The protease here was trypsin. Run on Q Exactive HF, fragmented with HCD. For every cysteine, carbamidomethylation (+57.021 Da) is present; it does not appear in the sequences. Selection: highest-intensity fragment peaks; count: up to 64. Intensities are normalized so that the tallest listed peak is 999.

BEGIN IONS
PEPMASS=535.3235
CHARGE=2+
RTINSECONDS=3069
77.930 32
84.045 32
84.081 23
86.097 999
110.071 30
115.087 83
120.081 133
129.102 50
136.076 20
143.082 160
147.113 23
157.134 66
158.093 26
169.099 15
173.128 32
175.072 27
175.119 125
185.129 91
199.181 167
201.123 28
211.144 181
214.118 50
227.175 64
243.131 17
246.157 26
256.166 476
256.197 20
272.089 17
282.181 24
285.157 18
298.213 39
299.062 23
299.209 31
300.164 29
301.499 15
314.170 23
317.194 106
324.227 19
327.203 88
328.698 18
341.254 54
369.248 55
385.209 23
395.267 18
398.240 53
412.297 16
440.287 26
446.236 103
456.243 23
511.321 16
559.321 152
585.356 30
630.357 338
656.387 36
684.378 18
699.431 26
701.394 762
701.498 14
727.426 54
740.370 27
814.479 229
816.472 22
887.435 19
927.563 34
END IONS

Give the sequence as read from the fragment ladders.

The precursor is at m/z 535.3235, its charge is 2+, and its neutral mass is 1068.632 Da.

Here is the y series, read from the C-terminus and starting from water plus a proton (19.018):
y1 175.119: +156.101 = R
y2 246.157: +71.038 = A
y3 317.194: +71.037 = A
y4 446.236: +129.042 = E
y5 559.321: +113.085 = L/I
y6 630.357: +71.036 = A
y7 701.394: +71.037 = A
y8 814.479: +113.085 = L/I
y9 927.563: +113.084 = L/I
Gap between the last y ion and the whole peptide (MH+): 142.08 = a gap consistent with A + A

For the b series, read from the N-terminus and start from a proton (1.007):
b2 143.082: +142.075 = a gap consistent with A + A
b3 256.166: +113.084 = L/I
b4 369.248: +113.082 = L/I
b5 440.287: +71.039 = A
b6 511.321: +71.034 = A

So far the sequence reads [142.075 Da]LLAALEAAR, with masses in place of the unread parts. Leu and Ile weigh the same, so both are written L.

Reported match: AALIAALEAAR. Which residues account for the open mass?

AA accounts for the 142.075 gap (calc. 142.074).
Total: 1068.629 Da calculated, 1068.632 Da from the precursor.

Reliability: 99%
Labelled peaks: 84.045 [E-H2O immonium]; 86.097 [L/I immonium]; 115.087 [a2]; 143.082 [b2]; 157.134 [int. AL-CO]; 158.093 [y1-NH3]; 175.119 [y1]; 185.129 [int. AL]; 199.181 [int. LI-CO]; 227.175 [int. LI]; 246.157 [y2]; 256.166 [b3]; 298.213 [int. ALI]; 300.164 [y3-NH3]; 314.170 [int. ALE]; 317.194 [y3]; 341.254 [a4]; 369.248 [b4]; 385.209 [int. AALE]; 440.287 [b5]; 446.236 [y4]; 511.321 [b6]; 559.321 [y5]; 630.357 [y6]; 701.394 [y7]; 814.479 [y8]; 927.563 [y9]